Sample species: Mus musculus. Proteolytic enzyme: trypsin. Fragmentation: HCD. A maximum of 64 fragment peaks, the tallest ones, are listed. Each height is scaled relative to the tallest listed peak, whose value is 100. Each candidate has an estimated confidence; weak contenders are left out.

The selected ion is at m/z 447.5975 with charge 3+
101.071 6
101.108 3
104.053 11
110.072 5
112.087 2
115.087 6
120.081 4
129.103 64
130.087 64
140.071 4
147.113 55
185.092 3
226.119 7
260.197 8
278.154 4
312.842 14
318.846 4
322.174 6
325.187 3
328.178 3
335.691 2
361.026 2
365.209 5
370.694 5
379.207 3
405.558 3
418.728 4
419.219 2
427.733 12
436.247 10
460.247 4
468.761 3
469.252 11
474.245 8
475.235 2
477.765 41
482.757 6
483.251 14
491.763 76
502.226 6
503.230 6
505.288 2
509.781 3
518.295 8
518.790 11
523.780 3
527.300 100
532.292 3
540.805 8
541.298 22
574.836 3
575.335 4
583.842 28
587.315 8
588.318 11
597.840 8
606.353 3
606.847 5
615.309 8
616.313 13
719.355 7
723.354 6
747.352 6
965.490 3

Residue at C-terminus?
Lysine, K.

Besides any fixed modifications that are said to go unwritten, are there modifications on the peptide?
Nope.

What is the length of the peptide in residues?
Peptide length = 11 residues.

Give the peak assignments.
147.113 y1
260.197 y2
335.691 b5 2+
379.207 b6 2+
427.733 b7 2+
491.763 b8 2+
541.298 b9 2+
597.840 b10 2+
129.103 y1-H2O
130.087 y1-NH3
370.694 b6-NH3 2+
418.728 b7-H2O 2+
419.219 b7-NH3 2+
965.490 b8-NH3
482.757 b8-H2O 2+
483.251 b8-NH3 2+
532.292 b9-H2O 2+
101.071 a1
325.187 internal-PQV
469.252 internal-RSPQ
101.108 imm(K)
112.087 imm(R-NH3)

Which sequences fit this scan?
QTQRRSPQVLK (99%)

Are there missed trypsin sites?
The count is 2, after R4 and R5.

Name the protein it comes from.
Peptidyl-tRNA hydrolase 2, mitochondrial (Ptrh2, Q8R2Y8), residues 98 to 108.

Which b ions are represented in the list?
b5, b6, b7, b8, b9 and b10.